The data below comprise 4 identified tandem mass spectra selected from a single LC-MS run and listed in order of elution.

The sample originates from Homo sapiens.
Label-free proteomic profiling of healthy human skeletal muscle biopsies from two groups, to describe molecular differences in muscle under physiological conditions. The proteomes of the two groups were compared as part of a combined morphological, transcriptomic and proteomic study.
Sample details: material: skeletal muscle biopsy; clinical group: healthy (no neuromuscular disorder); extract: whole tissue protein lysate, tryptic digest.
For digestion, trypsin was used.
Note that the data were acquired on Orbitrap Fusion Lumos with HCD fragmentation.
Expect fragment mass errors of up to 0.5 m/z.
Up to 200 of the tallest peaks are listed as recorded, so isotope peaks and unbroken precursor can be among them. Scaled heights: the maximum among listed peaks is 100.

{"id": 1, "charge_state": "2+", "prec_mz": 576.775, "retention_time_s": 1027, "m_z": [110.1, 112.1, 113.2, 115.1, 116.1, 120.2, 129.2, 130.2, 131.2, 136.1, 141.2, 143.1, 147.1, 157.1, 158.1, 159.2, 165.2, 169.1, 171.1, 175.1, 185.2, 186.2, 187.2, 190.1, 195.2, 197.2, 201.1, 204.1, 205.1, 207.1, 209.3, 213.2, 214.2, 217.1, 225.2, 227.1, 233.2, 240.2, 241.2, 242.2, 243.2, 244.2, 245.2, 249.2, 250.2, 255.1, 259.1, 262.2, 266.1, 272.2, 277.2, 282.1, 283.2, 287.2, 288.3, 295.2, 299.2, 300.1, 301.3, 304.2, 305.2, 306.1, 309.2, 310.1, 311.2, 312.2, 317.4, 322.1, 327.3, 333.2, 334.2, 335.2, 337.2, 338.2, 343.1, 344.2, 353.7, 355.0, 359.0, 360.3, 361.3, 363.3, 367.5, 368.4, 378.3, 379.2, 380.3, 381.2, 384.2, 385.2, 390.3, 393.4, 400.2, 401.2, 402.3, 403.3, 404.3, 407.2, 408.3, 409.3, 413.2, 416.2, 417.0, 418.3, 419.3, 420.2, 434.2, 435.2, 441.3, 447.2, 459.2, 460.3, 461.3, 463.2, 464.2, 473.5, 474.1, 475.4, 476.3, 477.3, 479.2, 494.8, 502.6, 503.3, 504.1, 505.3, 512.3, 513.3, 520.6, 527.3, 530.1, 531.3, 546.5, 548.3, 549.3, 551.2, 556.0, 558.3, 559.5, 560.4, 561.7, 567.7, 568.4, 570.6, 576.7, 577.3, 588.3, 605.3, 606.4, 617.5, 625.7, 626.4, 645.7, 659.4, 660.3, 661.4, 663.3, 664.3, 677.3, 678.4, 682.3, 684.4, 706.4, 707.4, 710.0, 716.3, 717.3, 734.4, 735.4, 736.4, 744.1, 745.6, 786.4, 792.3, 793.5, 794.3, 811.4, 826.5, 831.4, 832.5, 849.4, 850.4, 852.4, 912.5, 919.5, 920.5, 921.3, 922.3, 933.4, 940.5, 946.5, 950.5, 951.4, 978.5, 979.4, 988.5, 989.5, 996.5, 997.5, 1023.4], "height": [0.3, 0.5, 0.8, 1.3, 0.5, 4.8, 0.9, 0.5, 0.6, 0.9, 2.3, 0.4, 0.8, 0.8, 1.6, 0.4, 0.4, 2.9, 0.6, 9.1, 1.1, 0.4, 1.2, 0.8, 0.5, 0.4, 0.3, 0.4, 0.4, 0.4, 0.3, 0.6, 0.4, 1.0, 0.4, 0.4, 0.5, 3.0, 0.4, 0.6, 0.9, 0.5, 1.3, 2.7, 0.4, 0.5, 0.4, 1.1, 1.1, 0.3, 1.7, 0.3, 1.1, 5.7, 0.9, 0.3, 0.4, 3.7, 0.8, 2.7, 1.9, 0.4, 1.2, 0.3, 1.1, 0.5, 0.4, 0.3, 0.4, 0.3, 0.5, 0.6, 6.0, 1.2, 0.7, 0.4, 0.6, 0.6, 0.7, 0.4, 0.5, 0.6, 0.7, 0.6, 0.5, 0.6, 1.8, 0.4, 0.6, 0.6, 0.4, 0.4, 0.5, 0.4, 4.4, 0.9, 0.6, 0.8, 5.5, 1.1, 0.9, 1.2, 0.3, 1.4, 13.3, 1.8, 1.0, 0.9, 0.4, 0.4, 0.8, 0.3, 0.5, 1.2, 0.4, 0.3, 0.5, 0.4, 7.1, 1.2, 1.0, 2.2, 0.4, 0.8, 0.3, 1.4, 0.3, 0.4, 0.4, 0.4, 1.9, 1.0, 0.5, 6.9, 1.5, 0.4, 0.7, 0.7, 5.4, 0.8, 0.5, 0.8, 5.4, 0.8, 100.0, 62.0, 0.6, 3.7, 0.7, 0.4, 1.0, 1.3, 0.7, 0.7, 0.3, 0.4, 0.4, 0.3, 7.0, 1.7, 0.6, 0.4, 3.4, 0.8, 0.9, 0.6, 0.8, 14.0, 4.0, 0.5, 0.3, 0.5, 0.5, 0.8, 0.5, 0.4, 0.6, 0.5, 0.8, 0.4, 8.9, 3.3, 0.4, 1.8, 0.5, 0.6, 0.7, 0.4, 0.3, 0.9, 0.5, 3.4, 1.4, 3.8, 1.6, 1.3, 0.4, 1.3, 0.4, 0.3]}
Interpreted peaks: y1-NH3+ 158.1, y1+ 175.1, b2-NH3+ 287.2, b2+ 304.2, y2+ 322.1, b3+ 361.3, y3-NH3+ 402.3, y3-NH3+ isotope 403.3, y3+ 419.3, y3+ isotope 420.2, b4-NH3+ 459.2, b4+ 476.3, b4+ isotope 477.3, y4+ 548.3, y4+ isotope 549.3, b5-NH3+ 588.3, b5+ 605.3, b5+ isotope 606.4, y5-H2O+ 659.4, y5-H2O+ isotope 660.3, y5+ 677.3, y5+ isotope 678.4, a6+ 706.4, b6-H2O+ 716.3, b6-NH3+ 717.3, b6+ 734.4, b6+ isotope 735.4, y7+ 849.4, y7+ isotope 850.4, a8+ 950.5, b8+ 978.5, b8+ isotope 979.4, y8-NH3+ 988.5, y8-NH3+ isotope 989.5
Interpretation: FRGDEEPFR
Confidence: secure, 99%
PTMs: none | Source protein: Myomesin-2 (MYOM2, P54296) | Species: Homo sapiens

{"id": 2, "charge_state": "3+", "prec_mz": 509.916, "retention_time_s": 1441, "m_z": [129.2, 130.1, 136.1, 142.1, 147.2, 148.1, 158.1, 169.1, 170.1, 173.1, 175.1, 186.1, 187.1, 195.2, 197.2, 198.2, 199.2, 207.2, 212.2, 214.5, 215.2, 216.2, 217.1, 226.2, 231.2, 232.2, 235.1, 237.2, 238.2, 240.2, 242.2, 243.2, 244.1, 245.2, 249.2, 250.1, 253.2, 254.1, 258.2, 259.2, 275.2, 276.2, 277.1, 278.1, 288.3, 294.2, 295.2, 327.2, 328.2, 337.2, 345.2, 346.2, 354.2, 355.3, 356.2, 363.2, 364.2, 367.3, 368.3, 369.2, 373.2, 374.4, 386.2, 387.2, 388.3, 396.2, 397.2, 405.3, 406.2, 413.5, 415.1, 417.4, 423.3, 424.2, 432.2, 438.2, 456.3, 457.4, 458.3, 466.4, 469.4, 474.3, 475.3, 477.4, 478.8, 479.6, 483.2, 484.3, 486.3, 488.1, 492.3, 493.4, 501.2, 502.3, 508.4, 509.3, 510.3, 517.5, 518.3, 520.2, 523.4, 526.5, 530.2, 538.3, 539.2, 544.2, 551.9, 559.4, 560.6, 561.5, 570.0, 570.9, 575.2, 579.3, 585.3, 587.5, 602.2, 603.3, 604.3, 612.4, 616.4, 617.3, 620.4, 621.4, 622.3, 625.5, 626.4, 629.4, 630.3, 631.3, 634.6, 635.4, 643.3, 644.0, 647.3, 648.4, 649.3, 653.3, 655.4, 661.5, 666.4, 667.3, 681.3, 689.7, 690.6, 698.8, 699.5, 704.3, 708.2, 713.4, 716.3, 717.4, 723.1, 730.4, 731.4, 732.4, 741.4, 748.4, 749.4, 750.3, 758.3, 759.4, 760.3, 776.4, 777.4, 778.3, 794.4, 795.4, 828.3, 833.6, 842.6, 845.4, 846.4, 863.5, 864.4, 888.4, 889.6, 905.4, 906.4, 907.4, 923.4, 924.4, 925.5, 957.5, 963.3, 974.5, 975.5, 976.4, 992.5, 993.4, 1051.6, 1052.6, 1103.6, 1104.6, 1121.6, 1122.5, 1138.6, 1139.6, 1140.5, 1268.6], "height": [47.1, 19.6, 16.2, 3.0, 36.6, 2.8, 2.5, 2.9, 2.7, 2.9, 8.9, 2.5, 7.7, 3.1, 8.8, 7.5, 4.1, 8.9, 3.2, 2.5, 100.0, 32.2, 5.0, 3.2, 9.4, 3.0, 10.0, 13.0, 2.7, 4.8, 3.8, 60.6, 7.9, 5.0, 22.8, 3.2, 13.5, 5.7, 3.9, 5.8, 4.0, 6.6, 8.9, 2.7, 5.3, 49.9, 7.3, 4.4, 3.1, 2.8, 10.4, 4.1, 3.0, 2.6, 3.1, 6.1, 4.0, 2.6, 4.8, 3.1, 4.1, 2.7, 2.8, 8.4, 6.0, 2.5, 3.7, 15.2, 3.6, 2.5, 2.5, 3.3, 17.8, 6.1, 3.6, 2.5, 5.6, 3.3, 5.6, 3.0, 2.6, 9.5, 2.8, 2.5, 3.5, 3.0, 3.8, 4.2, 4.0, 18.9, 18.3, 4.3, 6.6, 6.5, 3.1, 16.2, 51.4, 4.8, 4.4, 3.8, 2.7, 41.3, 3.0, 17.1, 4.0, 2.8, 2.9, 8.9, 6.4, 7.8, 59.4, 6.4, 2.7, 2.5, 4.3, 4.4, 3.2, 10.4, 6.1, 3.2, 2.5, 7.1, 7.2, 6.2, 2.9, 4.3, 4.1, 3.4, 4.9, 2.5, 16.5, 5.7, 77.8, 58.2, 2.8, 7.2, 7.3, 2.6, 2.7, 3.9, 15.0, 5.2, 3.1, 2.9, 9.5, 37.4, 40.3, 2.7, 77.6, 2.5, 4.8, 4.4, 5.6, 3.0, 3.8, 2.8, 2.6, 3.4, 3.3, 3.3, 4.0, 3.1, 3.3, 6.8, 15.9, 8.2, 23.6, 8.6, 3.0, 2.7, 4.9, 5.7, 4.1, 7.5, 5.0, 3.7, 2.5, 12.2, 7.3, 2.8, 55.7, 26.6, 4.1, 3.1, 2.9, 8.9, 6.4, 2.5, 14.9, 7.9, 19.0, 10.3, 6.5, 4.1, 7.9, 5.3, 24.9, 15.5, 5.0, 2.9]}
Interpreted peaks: y1-H2O+ 129.2, y1+ 147.2, a2+ 215.2, b2+ 243.2, y2-NH3+ 277.1, y2+ 294.2, y3-H2O+ 405.3, y3+ 423.3, y3+ isotope 424.2, y8++ 526.5, y4+ 538.3, y4+ isotope 539.2, y9++ 570.0, y10++ 643.3, y5+ 666.4, y5+ isotope 667.3, y11++ 708.2, y6-NH3+ 777.4, y6-NH3+ isotope 778.3, y6+ 794.4, y6+ isotope 795.4, y7+ 923.4, y7+ isotope 924.4, y8+ 1051.6, y8+ isotope 1052.6, y9+ 1138.6, y9+ isotope 1139.6
Interpretation: IEFSKEQQDEFK
Confidence: secure, 99%
PTMs: none | Source protein: Myosin light chain 1/3, skeletal muscle isoform (MYL1, P05976) | Species: Homo sapiens

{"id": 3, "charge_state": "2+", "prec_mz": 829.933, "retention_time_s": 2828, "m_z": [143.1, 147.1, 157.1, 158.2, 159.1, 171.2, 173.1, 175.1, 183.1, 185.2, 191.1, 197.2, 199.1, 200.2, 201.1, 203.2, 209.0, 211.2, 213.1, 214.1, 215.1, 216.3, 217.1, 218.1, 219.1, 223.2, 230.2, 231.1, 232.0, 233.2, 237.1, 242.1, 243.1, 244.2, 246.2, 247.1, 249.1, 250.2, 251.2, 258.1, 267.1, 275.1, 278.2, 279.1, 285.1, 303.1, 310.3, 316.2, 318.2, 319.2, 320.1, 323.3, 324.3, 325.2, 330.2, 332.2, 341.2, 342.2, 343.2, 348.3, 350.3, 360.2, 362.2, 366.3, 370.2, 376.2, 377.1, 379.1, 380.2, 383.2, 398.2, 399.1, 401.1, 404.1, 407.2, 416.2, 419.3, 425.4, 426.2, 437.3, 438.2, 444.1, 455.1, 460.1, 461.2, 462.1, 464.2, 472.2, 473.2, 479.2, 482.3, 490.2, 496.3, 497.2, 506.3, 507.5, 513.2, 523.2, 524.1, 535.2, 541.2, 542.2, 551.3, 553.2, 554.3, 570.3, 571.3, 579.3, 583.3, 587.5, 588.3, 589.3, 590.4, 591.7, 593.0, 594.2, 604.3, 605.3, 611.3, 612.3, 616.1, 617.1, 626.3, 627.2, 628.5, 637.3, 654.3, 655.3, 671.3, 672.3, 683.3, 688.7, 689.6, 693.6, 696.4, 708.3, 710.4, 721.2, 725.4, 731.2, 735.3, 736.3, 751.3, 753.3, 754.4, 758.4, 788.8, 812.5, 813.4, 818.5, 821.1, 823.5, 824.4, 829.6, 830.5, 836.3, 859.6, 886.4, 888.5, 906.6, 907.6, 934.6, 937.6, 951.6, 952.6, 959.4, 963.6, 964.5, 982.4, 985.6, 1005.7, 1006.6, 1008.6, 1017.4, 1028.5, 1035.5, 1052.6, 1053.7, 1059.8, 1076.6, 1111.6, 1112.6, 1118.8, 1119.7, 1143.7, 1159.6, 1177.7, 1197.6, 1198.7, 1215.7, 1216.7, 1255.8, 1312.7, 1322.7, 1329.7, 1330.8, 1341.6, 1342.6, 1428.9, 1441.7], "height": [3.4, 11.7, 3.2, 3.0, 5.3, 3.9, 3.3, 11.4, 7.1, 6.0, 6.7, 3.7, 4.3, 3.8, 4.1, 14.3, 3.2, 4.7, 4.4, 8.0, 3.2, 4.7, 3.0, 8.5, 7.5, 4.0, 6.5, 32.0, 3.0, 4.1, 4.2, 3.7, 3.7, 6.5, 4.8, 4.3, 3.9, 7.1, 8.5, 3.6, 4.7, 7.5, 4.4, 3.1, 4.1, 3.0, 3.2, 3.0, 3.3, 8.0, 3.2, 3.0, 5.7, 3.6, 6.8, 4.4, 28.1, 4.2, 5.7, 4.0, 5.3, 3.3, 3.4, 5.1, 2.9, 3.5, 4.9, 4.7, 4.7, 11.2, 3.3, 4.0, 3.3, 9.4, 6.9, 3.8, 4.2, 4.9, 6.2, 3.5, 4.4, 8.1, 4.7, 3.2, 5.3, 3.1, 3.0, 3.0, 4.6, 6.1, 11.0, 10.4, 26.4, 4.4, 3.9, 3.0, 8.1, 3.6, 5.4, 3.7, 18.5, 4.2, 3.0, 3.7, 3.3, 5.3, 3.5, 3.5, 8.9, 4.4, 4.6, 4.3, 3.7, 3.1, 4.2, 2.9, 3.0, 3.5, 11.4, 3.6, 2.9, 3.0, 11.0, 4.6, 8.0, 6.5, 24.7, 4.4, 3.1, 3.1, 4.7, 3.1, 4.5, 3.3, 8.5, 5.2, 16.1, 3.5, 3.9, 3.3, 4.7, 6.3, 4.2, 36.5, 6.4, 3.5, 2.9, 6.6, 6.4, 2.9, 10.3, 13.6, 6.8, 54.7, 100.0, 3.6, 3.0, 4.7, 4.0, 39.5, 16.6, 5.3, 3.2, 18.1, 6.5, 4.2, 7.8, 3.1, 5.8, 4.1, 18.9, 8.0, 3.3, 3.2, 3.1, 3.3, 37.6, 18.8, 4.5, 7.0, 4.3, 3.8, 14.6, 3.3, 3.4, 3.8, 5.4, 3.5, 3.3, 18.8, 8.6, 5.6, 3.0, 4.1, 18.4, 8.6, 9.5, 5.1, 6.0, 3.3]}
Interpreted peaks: y1+ 147.1, y2+ 218.1, b2-NH3+ 258.1, b2+ 275.1, y3+ 319.2, a3+ 376.2, b3+ 404.1, y4+ 482.3, a4+ 513.2, b4-H2O+ 523.2, b4-NH3+ 524.1, b4+ 541.2, b4+ isotope 542.2, y5+ 583.3, a5+ 626.3, b5-NH3+ 637.3, b5+ 654.3, b5+ isotope 655.3, y6+ 696.4, a6+ 725.4, b6-H2O+ 735.3, b6-NH3+ 736.3, b6+ 753.3, b6+ isotope 754.4, precursor-H2O++ 821.1, y8+ 906.6, y8+ isotope 907.6, b8+ 963.6, b8+ isotope 964.5, y9+ 1005.7, y9+ isotope 1006.6, b9+ 1076.6, y10+ 1118.8, y10+ isotope 1119.7, b10-H2O+ 1159.6, b10+ 1177.7, y11+ 1255.8, a11+ 1312.7, b11-H2O+ 1322.7, b12+ 1441.7
Interpretation: C[+57.0215]NEHLVPILTYTAK
Confidence: secure, 99%
PTMs: carbamidomethylation on C1 | Source protein: Titin (TTN, Q8WZ42) | Species: Homo sapiens

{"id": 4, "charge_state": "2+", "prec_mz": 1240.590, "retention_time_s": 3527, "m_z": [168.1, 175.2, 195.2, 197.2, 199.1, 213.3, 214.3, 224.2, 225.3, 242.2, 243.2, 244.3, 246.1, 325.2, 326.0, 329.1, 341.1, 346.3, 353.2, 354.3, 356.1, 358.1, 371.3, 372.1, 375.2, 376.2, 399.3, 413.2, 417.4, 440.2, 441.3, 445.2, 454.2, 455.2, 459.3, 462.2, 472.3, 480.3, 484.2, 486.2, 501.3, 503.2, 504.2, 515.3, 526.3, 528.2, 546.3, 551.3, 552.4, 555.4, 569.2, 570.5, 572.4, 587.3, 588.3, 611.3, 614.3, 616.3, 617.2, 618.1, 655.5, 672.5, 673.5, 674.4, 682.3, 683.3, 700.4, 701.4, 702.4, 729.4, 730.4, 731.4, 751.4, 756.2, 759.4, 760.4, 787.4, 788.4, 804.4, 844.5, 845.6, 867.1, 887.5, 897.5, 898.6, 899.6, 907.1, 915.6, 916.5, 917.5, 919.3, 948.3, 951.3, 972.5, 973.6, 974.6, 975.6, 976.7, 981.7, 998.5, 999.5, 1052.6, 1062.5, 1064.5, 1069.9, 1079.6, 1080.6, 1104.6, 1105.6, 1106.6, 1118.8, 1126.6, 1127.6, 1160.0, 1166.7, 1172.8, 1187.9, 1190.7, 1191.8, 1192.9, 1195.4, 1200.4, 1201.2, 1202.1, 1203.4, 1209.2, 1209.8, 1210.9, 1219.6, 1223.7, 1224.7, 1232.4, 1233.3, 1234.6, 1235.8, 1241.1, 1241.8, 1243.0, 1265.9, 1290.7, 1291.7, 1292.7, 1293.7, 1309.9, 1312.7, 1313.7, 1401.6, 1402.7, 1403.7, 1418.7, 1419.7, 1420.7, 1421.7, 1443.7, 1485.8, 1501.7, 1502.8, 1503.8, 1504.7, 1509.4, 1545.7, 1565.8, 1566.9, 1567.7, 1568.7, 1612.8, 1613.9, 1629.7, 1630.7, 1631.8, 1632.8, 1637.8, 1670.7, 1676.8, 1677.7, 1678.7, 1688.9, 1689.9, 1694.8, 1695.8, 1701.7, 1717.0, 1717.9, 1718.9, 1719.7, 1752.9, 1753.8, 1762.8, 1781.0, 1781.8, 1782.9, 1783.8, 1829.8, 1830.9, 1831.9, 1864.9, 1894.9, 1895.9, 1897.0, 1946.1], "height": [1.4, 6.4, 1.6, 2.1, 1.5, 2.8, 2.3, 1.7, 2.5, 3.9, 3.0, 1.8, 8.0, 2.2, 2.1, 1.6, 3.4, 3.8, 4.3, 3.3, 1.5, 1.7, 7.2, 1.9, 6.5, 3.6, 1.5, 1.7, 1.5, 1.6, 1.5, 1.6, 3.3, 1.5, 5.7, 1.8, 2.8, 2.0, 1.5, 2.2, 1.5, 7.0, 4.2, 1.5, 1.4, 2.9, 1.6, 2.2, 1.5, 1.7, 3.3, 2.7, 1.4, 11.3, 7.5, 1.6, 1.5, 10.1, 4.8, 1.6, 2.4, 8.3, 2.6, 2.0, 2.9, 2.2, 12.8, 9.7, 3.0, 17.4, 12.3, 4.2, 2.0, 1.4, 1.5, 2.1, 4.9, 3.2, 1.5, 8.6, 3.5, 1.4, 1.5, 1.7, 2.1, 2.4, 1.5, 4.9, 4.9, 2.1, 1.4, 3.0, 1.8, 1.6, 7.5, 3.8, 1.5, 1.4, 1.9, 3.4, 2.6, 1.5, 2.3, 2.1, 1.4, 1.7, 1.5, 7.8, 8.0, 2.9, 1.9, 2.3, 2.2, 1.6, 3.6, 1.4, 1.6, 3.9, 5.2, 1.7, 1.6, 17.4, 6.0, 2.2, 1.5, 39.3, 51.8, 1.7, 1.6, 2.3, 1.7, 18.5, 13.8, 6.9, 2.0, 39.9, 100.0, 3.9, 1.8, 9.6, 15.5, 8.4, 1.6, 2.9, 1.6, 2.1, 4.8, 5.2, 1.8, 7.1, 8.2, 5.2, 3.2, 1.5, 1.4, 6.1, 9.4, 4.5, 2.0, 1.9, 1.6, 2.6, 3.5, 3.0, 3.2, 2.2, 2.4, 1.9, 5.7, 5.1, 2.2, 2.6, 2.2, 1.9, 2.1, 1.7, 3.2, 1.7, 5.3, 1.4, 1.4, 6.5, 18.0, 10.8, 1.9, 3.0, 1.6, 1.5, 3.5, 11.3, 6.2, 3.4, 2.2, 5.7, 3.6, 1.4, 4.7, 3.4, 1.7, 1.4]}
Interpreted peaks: y1+ 175.2, b2-H2O+ 224.2, b2+ 242.2, y2+ 246.1, b3-H2O+ 353.2, b3+ 371.3, b3+ isotope 372.1, y3+ 375.2, b4-H2O+ 454.2, b4+ 472.3, y4-NH3+ 486.2, y4+ 503.2, b5-H2O+ 569.2, b5+ 587.3, y5+ 616.3, y5+ isotope 617.2, a6+ 672.5, b6-H2O+ 682.3, b6+ 700.4, y6+ 729.4, a7+ 759.4, b7+ 787.4, b7+ isotope 788.4, y7+ 844.5, y7+ isotope 845.6, a8+ 887.5, b8-H2O+ 897.5, b8+ 915.6, y8+ 973.6, y8+ isotope 974.6, b9+ 1062.5, y9+ 1104.6, b10+ 1190.7, precursor-NH3++ 1232.4, y11+ 1290.7, y12-NH3+ 1401.6, y12-NH3+ isotope 1402.7, y12+ 1418.7, y13+ 1565.8, y15-H2O+ 1762.8, b16+ 1864.9
Interpretation: KLETDISQM[+15.9949]QGEMEDILQEAR
Confidence: secure, 99%
PTMs: oxidation on M9 | Source protein: Myosin-2 (MYH2, Q9UKX2) | Species: Homo sapiens